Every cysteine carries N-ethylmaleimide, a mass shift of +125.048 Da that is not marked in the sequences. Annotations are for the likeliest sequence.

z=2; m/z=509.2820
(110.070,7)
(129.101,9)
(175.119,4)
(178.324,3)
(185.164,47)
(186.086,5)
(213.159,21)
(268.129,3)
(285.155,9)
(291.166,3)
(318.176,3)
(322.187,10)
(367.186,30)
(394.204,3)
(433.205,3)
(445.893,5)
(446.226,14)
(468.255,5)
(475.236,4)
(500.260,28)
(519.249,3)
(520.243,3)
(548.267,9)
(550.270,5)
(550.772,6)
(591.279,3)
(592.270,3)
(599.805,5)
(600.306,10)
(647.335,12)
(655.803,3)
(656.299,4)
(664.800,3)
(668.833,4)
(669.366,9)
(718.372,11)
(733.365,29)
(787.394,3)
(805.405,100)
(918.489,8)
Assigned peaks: y8 805.405; a2 185.164; b2 213.159; y6 647.335; y7 718.372; y1-H2O 129.101; y5 548.267; y9 918.489; internal QG 186.086; y8-H2O 787.394; y3 291.166; y8-H2O^2 394.204
Match: VLSAVEQGSK
Confidence: confident
Chemical formula: C43H76N12O16; Calculated mass: 1016.5502 Da; Mass error: -0.8 ppm; Intensity explained: 51%; Measured neutral mass: 1016.549 Da

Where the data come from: Species listed for the study: Yarrowia lipolytica and Rhodotorula toruloides. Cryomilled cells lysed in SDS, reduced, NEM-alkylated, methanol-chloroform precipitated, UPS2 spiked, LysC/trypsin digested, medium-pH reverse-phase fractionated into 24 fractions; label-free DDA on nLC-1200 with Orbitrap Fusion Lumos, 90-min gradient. The sample: strain: IFO0880; material: cells; method: label-free data-dependent acquisition, Orbitrap Fusion Lumos. Digestion protease: trypsin. The experiment used HCD for fragmentation.